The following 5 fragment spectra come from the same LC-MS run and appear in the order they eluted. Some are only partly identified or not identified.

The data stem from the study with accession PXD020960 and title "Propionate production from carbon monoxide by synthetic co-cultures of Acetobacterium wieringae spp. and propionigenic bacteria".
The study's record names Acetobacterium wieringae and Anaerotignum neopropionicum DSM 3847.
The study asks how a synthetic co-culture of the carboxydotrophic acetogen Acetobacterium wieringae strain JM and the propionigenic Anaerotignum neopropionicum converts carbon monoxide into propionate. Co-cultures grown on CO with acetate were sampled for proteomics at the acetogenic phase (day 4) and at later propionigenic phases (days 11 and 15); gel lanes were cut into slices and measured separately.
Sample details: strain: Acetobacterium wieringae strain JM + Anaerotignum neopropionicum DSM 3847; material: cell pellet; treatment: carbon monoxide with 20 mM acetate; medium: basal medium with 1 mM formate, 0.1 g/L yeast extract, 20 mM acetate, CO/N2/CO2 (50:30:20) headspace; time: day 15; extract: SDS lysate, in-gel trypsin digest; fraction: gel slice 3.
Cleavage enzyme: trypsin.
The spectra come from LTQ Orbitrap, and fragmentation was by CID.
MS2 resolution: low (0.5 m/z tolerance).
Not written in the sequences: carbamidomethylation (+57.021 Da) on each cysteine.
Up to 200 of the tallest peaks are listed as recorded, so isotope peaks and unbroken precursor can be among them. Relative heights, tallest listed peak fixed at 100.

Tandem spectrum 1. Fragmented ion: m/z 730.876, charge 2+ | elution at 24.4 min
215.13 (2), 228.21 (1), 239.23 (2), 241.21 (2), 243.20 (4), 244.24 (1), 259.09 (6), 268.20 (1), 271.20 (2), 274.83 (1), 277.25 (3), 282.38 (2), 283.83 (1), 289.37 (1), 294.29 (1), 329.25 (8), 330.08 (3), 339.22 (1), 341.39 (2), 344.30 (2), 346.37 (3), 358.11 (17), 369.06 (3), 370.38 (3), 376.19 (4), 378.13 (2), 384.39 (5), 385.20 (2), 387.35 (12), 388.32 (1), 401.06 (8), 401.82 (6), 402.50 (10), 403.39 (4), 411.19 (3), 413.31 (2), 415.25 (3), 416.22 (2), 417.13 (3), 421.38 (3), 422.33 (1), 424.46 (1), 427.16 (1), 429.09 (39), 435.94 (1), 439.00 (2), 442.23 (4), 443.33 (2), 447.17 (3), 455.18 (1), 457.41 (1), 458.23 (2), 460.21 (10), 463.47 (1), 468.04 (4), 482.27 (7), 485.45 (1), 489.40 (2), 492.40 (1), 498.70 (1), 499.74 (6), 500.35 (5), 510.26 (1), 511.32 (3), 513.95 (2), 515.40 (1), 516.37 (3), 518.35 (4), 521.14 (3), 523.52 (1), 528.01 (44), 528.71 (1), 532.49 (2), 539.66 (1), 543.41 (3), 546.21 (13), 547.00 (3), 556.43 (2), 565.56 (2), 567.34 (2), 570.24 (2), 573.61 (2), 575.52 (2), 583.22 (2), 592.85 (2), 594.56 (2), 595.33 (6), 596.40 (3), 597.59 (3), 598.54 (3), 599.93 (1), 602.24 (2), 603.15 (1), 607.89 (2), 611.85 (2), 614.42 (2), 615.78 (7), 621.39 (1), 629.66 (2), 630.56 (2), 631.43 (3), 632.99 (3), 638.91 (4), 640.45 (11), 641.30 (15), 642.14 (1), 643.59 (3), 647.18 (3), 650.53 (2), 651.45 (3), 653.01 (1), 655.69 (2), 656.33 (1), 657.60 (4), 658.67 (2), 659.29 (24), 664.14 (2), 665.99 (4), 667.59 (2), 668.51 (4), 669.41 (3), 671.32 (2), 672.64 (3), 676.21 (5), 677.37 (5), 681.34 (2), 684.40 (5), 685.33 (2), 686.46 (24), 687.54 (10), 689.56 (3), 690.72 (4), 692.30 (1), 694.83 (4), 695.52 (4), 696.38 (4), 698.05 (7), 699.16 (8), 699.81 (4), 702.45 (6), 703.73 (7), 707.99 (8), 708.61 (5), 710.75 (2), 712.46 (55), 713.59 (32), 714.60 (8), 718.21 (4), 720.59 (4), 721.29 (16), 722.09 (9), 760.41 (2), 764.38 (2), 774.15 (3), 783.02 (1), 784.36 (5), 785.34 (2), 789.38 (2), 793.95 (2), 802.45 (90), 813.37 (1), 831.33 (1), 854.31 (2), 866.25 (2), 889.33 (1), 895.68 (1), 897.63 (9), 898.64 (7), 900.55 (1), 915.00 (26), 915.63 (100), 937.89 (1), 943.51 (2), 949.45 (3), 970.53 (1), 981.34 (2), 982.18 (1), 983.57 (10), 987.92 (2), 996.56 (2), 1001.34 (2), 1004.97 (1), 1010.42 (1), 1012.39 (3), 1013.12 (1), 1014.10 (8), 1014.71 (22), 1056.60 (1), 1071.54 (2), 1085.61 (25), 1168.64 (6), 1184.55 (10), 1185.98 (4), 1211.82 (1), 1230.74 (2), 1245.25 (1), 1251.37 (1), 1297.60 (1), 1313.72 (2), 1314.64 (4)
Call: EM[Oxidation]VAVLN[Deamidated]NINAQK
Estimated confidence: secure
Could also be: nothing close
Calculated monoisotopic mass: 1459.7341 Da; Bond coverage: 6 of 12; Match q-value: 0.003
Assigned peaks:
* 259.09 = b2-18
* 358.11 = b3-18
* 376.19 = b3
* 429.09 = b4-18
* 442.23 = y4-18
* 447.17 = b4
* 460.21 = y4
* 528.01 = b5-18
* 546.21 = b5
* 641.30 = b6-18
* 642.14 = b6-18 13C
* 659.29 = b6
* 802.45 = y7
* 915.63 = y8
* 983.57 = b9-18
* 1001.34 = b9
* 1014.71 = y9
* 1085.61 = y10
* 1184.55 = y11

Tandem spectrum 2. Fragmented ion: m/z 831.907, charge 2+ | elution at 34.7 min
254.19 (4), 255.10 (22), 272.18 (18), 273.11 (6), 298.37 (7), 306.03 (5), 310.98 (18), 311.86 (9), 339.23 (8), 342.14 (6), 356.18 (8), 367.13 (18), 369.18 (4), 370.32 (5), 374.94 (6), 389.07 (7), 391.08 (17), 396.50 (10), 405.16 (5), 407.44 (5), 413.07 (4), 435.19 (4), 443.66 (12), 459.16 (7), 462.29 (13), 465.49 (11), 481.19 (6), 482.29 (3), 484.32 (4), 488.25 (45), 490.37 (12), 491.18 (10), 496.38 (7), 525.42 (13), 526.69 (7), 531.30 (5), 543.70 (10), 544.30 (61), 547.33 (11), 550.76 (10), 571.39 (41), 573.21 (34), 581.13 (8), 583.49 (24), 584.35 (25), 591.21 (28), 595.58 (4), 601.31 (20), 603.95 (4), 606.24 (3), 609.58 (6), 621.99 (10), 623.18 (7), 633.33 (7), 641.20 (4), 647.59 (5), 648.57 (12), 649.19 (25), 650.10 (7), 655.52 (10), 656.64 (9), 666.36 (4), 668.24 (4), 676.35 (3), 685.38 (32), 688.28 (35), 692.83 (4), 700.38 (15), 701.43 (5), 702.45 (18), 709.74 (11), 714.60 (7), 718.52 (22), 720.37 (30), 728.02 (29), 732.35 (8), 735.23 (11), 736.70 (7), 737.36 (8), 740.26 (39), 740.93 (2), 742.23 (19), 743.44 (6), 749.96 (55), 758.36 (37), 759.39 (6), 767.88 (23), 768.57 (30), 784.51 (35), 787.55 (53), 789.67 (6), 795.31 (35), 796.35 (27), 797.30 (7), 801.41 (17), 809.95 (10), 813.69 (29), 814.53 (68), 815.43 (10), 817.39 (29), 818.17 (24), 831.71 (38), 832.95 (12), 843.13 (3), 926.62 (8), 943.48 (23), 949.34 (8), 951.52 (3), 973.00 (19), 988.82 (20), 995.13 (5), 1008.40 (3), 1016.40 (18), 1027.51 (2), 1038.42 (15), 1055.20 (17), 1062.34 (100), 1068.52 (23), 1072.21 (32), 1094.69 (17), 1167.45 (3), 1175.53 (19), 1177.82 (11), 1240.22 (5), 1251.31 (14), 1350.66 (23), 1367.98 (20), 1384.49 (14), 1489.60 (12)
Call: IDCVIIDNEPAKEF
Estimated confidence: favoured
Could also be: nothing close
Assigned peaks:
* 389.07 = b3
* 405.16 = y3-18
* 488.25 = b4
* 573.21 = a5 or y5-18
* 591.21 = y5
* 601.31 = b5
* 720.37 = y6
* 943.48 = b8
* 949.34 = y8
* 1062.34 = y9
* 1072.21 = b9
* 1175.53 = y10
* 1350.66 = b12-18

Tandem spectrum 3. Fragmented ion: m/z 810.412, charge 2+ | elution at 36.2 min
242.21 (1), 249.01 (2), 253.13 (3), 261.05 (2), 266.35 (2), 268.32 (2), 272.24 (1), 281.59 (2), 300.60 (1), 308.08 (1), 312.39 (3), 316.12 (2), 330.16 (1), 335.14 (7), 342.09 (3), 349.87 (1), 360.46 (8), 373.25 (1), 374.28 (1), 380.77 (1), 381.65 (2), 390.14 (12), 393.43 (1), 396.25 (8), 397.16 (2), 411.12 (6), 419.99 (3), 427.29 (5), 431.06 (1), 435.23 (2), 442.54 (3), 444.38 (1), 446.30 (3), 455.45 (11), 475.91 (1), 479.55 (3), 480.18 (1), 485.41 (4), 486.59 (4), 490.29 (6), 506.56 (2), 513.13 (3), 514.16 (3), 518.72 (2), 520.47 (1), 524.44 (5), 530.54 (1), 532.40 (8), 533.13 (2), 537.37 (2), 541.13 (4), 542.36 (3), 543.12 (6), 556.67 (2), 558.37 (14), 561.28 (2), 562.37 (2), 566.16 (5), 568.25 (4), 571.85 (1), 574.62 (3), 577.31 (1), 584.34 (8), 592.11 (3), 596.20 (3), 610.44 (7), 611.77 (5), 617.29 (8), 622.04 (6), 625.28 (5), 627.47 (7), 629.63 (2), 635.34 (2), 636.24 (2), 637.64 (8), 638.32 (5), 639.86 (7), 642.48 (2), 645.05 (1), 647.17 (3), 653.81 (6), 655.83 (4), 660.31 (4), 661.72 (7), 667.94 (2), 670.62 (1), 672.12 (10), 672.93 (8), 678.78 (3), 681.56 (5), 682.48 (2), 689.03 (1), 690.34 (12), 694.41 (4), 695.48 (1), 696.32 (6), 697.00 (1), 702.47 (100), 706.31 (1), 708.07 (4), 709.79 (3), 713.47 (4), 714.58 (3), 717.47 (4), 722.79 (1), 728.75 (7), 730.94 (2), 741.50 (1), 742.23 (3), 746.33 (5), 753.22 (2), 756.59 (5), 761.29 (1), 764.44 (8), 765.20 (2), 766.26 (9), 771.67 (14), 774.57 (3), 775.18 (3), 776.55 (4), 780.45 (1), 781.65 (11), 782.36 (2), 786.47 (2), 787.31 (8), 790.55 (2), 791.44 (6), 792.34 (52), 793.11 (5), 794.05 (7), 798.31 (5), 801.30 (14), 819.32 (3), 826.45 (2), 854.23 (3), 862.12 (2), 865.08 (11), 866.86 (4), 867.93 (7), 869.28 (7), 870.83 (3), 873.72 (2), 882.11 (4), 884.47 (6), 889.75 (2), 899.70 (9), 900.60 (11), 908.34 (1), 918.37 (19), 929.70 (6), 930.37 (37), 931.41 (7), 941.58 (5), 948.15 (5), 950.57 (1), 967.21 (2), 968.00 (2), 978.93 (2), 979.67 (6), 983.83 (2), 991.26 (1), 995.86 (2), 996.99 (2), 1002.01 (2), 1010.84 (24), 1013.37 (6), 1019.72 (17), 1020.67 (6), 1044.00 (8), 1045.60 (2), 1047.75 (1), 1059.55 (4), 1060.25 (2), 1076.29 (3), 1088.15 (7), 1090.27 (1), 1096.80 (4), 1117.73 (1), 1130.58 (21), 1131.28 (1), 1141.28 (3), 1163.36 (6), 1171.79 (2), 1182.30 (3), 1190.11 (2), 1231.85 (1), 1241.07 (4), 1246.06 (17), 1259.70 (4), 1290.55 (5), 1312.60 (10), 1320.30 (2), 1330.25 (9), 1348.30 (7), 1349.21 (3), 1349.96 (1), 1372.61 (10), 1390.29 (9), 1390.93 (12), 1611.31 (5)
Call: TQMESIEVPLGYPR
Estimated confidence: secure
Could also be: nothing close
Calculated monoisotopic mass: 1618.8025 Da; Bond coverage: 6 of 13; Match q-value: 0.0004; Cleavage: one end was not made by the enzyme
Assigned peaks:
* 490.29 = b4
* 672.12 = b6-18
* 690.34 = b6
* 702.47 = y6
* 819.32 = b7
* 918.37 = b8
* 930.37 = y8
* 931.41 = y8 13C
* 1130.58 = y10
* 1259.70 = y11
* 1372.61 = y12-18
* 1390.93 = y12

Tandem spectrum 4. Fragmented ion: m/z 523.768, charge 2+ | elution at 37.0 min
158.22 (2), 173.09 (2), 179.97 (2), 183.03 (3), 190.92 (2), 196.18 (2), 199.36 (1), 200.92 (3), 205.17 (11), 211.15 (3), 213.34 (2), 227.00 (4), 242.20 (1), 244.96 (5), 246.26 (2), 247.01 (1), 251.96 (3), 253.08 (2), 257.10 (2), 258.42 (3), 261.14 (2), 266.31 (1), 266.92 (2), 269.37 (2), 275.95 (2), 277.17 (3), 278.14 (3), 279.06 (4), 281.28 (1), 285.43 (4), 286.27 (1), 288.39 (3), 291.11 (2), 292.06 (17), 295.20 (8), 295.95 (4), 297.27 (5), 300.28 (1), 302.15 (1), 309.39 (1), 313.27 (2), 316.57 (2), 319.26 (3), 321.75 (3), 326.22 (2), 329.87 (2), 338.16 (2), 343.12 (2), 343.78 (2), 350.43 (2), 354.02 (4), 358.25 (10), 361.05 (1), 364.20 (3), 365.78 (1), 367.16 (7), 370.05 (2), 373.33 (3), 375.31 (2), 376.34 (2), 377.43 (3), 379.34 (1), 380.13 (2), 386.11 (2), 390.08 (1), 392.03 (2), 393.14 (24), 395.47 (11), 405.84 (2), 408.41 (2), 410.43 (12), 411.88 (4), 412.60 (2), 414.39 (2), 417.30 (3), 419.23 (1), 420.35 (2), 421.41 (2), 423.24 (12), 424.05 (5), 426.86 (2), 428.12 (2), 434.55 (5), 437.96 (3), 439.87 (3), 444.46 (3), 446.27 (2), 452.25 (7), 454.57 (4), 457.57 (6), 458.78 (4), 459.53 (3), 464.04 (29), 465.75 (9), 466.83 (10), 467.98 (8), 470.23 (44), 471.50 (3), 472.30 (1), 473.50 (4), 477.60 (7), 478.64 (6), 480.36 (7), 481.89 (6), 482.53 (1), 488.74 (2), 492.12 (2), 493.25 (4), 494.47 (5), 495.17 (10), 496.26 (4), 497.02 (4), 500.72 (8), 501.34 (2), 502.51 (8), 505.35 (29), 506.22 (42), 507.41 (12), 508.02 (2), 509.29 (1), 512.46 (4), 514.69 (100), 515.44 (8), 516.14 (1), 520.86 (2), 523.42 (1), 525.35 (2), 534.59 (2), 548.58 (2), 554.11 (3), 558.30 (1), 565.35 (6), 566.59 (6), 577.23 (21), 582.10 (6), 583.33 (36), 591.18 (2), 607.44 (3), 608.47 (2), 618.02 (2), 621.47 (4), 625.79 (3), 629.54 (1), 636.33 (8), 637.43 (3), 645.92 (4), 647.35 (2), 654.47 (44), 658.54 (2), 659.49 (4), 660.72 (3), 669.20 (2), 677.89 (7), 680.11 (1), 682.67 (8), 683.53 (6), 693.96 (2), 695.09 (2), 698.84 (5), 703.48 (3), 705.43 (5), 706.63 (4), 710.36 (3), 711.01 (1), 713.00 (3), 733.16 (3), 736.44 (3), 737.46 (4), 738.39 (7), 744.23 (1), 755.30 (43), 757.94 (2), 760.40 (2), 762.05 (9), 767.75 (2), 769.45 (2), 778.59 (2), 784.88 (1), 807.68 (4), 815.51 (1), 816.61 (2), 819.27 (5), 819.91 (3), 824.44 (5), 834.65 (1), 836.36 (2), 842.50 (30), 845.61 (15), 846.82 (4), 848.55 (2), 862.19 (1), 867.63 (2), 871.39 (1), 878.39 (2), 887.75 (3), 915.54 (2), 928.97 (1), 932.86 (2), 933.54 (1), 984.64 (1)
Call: GGIGGQIATSW
Estimated confidence: secure
Could also be: nothing close
Calculated monoisotopic mass: 1045.5193 Da; Bond coverage: 5 of 10; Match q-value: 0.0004; Cleavage: one end was not made by the enzyme
Assigned peaks:
* 205.17 = y1
* 292.06 = y2
* 393.14 = y3
* 464.04 = y4
* 470.23 = b6
* 514.69 = prec-18(2+)
* 577.23 = y5
* 583.33 = b7
* 636.33 = b8-18
* 654.47 = b8
* 738.39 = b9-17
* 755.30 = b9
* 842.50 = b10

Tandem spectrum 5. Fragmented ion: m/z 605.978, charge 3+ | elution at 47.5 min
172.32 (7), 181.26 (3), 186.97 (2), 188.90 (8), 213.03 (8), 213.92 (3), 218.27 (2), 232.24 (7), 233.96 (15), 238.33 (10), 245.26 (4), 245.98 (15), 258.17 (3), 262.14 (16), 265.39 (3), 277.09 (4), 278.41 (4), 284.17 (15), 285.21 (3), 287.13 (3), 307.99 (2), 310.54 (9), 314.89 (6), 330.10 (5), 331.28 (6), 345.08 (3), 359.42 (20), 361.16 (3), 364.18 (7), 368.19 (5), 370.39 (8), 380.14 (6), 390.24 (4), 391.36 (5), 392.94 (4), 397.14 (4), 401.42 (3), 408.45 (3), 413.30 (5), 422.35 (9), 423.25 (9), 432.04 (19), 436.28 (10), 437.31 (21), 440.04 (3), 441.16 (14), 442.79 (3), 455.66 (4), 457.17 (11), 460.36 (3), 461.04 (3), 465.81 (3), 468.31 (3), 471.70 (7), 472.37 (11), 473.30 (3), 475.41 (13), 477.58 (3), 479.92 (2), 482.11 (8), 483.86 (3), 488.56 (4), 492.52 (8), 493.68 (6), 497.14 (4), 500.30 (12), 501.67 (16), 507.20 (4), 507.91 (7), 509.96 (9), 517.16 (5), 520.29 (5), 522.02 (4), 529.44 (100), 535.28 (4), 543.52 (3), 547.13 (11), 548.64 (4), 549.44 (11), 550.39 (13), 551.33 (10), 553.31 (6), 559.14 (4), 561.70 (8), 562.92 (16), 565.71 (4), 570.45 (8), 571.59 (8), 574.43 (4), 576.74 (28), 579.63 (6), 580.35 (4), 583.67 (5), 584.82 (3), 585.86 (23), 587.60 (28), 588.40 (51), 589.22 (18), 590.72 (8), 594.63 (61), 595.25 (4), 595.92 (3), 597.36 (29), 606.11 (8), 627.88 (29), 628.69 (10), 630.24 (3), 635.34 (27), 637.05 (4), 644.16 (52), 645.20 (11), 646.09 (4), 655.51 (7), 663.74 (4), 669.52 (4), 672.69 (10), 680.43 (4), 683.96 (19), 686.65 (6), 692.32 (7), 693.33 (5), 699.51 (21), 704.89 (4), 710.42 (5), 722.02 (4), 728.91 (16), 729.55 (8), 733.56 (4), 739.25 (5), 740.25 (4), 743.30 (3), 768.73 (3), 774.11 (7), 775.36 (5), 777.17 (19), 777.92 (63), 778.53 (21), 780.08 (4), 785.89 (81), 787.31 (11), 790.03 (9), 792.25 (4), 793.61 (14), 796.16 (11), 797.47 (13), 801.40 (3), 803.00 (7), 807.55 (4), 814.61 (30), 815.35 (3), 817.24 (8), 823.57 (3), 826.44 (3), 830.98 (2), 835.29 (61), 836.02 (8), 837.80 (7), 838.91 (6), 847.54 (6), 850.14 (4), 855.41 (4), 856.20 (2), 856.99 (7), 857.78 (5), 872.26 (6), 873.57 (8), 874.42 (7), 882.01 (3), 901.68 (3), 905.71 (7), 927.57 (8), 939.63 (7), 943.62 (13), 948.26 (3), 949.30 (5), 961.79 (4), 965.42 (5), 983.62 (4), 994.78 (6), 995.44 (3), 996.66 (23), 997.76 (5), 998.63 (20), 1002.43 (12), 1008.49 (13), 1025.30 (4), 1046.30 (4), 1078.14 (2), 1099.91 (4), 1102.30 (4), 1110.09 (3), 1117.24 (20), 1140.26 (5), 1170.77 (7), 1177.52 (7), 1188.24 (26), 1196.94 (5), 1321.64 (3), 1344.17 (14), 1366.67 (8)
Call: NFSTPYYEDAVGLLVK
Estimated confidence: secure
Could also be: nothing close
Calculated monoisotopic mass: 1814.9091 Da; Bond coverage: 13 of 15; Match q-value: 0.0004; Cleavage: one end was not made by the enzyme
Assigned peaks:
* 262.14 = b2
* 359.42 = y3
* 472.37 = y4 or y9(2+)
* 501.67 = b8(2+)
* 529.44 = y5
* 547.13 = b5
* 550.39 = b9-18(2+)
* 585.86 = b10-18(2+)
* 594.63 = b10(2+)
* 635.34 = y11(2+) or b11-18(2+)
* 644.16 = b11(2+)
* 672.69 = b12(2+)
* 683.96 = y12(2+)
* 699.51 = y7
* 710.42 = b6
* 729.55 = b13(2+)
* 777.92 = y14(2+)
* 785.89 = b14(2+)
* 814.61 = y8
* 835.29 = b15(2+)
* 943.62 = y9
* 1002.43 = b8
* 1366.67 = y12